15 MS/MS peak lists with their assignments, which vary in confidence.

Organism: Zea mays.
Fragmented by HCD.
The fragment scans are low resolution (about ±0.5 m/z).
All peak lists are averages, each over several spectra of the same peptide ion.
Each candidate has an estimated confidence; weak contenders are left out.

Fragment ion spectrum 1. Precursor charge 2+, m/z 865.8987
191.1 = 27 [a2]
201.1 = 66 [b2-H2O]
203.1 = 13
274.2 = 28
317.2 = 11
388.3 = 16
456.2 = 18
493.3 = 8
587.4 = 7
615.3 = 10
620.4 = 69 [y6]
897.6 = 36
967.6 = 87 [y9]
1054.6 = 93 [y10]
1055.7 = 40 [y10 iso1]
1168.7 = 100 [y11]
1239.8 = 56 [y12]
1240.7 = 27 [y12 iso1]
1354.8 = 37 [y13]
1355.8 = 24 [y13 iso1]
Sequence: MSASDANSAIYVTDSAK (fairly confident)
Explained intensity: 81%
Bonds covered: 6 of 16

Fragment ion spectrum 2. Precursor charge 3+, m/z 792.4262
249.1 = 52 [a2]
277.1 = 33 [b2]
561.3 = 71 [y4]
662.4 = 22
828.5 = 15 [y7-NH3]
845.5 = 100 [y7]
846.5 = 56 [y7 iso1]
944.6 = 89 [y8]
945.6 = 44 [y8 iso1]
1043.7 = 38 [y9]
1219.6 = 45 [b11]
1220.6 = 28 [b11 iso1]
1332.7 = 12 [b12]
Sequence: LYEGLADQLTDIVVNAVLC[Carbamidomethyl]IR (fairly confident)
Explained intensity: 96%
Bonds covered: 6 of 20

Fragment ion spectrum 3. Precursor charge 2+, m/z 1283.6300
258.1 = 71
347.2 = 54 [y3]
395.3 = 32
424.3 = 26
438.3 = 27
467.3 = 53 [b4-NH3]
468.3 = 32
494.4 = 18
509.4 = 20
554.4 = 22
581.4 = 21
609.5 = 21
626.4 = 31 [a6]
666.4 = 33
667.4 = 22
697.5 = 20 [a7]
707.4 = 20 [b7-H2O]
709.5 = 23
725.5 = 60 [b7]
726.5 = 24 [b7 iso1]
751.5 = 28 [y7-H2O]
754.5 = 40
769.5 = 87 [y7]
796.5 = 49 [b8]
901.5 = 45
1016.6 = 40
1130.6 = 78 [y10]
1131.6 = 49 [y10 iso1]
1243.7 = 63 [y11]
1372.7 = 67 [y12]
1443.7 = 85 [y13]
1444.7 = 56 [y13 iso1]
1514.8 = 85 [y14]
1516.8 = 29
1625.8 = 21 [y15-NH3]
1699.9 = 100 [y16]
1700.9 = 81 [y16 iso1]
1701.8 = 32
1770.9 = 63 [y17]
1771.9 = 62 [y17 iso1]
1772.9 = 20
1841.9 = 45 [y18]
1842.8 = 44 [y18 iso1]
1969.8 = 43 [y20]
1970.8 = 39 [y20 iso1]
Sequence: LQELLGAAAGQAAEIDDMYAGMLSK (fairly confident)
Explained intensity: 71%
Bonds covered: 11 of 24

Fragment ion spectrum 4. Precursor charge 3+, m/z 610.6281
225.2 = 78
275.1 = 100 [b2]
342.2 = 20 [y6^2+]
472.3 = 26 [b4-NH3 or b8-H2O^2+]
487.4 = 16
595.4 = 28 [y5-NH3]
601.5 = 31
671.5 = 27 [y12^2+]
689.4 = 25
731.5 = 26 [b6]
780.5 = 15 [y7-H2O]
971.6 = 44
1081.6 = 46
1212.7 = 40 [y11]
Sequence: NC[Carbamidomethyl]LTEIETADAQLSHK (fairly confident)
Explained intensity: 54%
Bonds covered: 5 of 15

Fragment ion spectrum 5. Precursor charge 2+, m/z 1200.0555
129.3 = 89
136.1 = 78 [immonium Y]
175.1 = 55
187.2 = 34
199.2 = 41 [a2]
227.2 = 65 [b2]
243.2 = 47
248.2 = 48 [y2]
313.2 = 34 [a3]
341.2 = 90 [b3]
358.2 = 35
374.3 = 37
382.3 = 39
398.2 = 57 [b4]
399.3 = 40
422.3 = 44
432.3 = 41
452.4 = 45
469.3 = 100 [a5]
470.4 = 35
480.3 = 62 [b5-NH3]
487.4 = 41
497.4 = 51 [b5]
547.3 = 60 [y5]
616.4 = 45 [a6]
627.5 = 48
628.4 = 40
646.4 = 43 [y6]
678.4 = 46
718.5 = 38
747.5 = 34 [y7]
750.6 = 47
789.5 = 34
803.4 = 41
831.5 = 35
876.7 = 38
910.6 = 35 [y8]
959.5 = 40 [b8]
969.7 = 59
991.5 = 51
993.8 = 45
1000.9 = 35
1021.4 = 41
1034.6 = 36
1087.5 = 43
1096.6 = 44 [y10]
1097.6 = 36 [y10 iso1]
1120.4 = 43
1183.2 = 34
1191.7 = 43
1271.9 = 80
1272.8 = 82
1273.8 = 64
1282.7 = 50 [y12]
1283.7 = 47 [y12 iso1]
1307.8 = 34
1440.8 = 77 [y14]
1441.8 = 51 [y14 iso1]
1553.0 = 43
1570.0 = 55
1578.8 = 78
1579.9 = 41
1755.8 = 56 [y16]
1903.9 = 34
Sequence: PENGVFWESAGEGEYTVADITK (confident)
Explained intensity: 40%
Bonds covered: 13 of 21

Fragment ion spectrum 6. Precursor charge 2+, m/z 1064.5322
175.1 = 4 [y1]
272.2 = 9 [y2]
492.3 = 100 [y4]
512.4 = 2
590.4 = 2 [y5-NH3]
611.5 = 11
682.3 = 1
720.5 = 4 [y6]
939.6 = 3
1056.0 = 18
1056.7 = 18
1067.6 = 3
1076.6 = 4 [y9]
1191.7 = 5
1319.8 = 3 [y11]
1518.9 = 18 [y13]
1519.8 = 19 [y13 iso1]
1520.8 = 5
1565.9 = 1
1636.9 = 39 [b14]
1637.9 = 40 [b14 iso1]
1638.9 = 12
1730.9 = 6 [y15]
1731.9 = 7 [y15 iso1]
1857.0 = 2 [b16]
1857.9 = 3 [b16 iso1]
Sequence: LRQPDAQENGWLLDGYPR (fairly confident)
Explained intensity: 77%
Bonds covered: 8 of 17

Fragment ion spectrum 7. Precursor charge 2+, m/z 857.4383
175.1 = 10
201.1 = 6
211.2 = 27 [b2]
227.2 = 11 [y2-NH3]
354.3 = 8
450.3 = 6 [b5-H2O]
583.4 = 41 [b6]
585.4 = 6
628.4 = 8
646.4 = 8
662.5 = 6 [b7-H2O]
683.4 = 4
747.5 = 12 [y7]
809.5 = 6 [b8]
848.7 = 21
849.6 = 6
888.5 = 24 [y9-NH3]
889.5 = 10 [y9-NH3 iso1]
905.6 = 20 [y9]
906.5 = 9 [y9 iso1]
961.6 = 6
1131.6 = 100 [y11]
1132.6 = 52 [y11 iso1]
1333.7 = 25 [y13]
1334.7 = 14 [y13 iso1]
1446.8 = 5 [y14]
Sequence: PLGLSDPEGTGGFIEPK (fairly confident)
Explained intensity: 82%
Bonds covered: 6 of 16

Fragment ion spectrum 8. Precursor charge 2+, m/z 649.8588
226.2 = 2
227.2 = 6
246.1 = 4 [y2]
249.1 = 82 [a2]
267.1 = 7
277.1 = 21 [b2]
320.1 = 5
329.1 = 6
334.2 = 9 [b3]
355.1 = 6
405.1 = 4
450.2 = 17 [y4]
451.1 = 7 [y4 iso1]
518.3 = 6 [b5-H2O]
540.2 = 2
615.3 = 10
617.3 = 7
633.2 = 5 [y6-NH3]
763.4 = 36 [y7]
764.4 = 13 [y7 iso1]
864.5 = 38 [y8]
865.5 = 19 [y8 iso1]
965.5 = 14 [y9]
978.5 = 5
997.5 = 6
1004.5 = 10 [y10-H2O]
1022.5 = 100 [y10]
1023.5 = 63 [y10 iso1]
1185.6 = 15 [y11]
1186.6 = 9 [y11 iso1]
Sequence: LYGTTLVTGFAR (confident)
Explained intensity: 88%
Bonds covered: 7 of 11

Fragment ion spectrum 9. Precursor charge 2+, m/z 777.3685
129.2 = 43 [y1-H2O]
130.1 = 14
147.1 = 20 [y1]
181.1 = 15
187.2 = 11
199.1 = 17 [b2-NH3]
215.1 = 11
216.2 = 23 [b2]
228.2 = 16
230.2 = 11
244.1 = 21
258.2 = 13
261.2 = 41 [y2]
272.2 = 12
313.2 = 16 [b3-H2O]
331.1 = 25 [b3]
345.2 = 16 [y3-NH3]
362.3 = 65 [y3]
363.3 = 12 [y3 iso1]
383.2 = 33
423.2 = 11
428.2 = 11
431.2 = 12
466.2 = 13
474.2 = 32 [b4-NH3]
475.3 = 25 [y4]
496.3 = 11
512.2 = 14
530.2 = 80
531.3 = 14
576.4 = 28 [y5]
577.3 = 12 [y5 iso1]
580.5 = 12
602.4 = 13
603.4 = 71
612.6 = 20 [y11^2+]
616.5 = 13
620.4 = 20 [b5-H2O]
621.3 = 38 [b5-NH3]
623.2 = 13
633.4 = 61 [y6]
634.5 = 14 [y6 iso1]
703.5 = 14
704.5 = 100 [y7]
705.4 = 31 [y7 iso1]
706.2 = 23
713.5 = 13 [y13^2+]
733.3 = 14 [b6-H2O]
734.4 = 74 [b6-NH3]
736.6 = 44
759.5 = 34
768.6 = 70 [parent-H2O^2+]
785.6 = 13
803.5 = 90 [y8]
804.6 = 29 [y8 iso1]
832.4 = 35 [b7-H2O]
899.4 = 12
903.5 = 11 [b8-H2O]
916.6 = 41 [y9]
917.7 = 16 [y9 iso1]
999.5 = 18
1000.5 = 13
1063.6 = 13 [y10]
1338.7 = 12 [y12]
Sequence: QSDC[Carbamidomethyl]M[Oxidation]IVAGTLTNK (confident)
Explained intensity: 63%
Bonds covered: 13 of 13

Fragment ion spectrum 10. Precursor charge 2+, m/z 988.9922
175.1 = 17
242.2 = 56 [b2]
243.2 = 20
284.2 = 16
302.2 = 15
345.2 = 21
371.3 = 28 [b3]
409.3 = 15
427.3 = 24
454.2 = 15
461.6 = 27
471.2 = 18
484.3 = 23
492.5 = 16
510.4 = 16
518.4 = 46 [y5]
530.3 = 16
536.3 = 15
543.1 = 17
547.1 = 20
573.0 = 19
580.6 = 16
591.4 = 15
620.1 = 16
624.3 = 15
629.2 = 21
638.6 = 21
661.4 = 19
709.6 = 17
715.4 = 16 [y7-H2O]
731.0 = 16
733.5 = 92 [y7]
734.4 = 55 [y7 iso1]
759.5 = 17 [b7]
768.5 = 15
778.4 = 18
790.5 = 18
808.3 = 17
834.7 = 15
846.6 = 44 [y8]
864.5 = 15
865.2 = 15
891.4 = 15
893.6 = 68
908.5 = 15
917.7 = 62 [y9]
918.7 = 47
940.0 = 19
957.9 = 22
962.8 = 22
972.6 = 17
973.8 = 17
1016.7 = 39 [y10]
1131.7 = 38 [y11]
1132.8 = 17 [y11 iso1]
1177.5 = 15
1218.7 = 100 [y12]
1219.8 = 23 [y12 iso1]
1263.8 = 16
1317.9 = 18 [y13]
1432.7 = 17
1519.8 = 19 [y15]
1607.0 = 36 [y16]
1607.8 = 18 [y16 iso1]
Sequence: LQESSDVSDVAISQGSNIK (confident)
Explained intensity: 45%
Bonds covered: 11 of 18

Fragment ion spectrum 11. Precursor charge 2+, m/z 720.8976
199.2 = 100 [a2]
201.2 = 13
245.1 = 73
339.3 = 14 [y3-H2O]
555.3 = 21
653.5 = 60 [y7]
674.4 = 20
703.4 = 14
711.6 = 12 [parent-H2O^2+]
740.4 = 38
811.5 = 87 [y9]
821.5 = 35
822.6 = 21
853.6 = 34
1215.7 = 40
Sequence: LLGNMTSAGAPAPLK (tentative)

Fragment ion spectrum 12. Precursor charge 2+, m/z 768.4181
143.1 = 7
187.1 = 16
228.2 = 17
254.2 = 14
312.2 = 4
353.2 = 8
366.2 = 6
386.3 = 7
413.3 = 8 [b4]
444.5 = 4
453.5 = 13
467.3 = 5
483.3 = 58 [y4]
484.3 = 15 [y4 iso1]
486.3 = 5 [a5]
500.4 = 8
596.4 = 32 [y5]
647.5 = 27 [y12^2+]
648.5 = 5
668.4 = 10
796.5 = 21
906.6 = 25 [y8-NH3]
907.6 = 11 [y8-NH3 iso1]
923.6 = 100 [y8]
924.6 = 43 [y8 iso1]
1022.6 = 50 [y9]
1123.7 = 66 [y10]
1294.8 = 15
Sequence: LEGLTVQQALHGNR (fairly confident)
Explained intensity: 73%
Bonds covered: 6 of 13

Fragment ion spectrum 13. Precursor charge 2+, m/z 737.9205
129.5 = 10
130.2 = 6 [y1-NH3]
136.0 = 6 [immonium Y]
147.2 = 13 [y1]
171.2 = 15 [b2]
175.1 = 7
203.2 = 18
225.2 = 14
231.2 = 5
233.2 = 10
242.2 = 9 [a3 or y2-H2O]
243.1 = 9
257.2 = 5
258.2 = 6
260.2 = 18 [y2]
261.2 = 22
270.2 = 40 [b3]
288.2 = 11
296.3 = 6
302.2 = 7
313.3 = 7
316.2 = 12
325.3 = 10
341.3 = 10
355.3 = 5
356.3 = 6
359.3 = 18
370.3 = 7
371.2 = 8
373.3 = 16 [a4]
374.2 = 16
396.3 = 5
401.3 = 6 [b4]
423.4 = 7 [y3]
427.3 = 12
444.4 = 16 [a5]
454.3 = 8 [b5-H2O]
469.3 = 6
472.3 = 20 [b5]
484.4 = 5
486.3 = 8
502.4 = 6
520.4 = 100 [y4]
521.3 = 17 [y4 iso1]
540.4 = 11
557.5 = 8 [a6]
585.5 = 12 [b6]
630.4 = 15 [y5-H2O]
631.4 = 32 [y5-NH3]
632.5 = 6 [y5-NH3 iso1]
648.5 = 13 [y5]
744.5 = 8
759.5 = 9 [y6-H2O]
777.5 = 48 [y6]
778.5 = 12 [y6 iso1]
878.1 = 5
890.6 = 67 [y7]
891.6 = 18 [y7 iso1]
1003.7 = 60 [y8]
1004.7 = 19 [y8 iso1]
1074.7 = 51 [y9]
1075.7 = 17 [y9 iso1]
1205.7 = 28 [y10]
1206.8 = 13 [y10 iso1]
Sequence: LGVMALLEQPYIK (confident)
Explained intensity: 71%
Bonds covered: 11 of 12

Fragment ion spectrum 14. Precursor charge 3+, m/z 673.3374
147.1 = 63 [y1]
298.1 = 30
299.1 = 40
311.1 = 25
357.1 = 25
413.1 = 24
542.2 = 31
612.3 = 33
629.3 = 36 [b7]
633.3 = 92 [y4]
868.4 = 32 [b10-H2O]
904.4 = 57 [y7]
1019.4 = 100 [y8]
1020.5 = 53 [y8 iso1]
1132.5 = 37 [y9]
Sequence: LGDSNAAASVLDSAINWWK (fairly confident)
Explained intensity: 69%
Bonds covered: 6 of 18

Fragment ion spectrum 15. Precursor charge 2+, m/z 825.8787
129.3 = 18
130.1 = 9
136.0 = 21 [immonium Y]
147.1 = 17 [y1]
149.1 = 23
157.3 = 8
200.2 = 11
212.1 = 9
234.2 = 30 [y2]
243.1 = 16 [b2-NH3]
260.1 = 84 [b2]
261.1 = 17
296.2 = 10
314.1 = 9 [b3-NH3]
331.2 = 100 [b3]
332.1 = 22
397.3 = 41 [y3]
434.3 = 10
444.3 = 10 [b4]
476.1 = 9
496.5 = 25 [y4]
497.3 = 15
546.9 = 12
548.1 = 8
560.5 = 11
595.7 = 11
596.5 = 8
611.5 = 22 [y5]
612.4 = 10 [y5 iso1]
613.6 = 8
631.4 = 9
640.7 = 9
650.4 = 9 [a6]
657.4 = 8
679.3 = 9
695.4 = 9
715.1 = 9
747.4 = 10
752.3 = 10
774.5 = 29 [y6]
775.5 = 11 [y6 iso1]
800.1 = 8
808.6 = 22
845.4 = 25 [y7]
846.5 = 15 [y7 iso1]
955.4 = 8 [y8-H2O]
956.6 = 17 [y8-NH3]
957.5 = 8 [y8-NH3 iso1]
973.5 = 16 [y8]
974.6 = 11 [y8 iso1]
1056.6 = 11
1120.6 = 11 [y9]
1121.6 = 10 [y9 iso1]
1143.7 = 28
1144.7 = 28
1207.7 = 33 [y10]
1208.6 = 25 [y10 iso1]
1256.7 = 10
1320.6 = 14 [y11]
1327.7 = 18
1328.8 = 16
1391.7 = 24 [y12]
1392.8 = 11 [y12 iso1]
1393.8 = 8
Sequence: MQALSM[Oxidation]QAYDVYSK (confident)
Explained intensity: 60%
Bonds covered: 12 of 13